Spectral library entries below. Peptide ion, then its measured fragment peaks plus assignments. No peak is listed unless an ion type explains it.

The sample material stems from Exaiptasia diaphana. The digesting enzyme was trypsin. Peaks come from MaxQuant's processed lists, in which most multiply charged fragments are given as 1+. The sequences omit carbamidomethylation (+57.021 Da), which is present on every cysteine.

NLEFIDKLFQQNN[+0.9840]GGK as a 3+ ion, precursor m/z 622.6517
120.081	25	imm. F
129.103	34	y1-H2O
147.113	4	y1
186.124	3	y2-H2O
200.140	100	a2
204.135	7	y2
211.108	13	b2-NH3
228.135	18	b2
229.119	2	int(ID)
244.129	12	y3-NH3
249.124	15	int(EF-CO)
259.107	2	int(EF-H2O)
261.156	41	y3
277.119	10	int(EF)
357.178	11	b3
357.215	4	int(IDK)
376.183	20	y4
470.301	2	int(IDKL)
490.227	14	y5
567.800	8	y10(2+)
601.261	11	y6-NH3
618.286	8	y6
729.314	3	y7-NH3
746.344	5	y7
876.379	2	y8-NH3
893.410	33	y8
989.479	3	y9-NH3
1006.496	9	y9
1134.600	3	y10
1249.619	28	y11
Certainty: firm, 98%